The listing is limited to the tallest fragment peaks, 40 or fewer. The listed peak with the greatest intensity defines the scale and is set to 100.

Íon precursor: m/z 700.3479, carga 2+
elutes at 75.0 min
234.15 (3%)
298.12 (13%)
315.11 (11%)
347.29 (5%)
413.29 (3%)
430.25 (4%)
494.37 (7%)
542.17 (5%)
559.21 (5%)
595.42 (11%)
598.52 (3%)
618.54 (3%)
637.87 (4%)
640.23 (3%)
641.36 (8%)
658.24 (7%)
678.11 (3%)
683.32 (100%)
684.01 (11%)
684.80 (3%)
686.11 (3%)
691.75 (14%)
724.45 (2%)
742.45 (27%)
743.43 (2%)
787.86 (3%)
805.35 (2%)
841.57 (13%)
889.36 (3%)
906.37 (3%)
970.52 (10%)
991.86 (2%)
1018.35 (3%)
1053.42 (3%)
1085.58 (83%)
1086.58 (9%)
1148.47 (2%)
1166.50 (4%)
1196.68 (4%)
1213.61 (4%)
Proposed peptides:
  WQDEVFTFLSK (prob. 99%)
Modifications: none
Calculated monoisotopic mass: 1398.6820 Da
Matched intensity: 62%
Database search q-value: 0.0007
Measured neutral mass: 1398.681 Da
Fragment matches: 234.15 y2+, 298.12 b2-NH3+, 315.11 b2+, 347.29 y3+, 413.29 b3-NH3+, 430.25 b3+, 494.37 y4+, 542.17 b4-NH3+, 559.21 b4+, 595.42 y5+, 640.23 b5-H2O+, 641.36 b5-NH3+, 658.24 b5+, 724.45 y6-H2O+, 742.45 y6+, 743.43 y6+ 13C, 805.35 b6+, 841.57 y7+, 889.36 b7-NH3+, 906.37 b7+, 970.52 y8+, 1053.42 b8+, 1085.58 y9+, 1086.58 y9+ 13C, 1166.50 b9+, 1196.68 y10-NH3+, 1213.61 y10+

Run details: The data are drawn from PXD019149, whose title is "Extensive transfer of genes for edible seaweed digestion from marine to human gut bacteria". The sample was sourced from Bacteroides thetaiotaomicron. Digest: trypsin. Mass spectrometer: LTQ Orbitrap Classic. Fragmentation method: CID. MS2 resolution: low (0.5 m/z tolerance).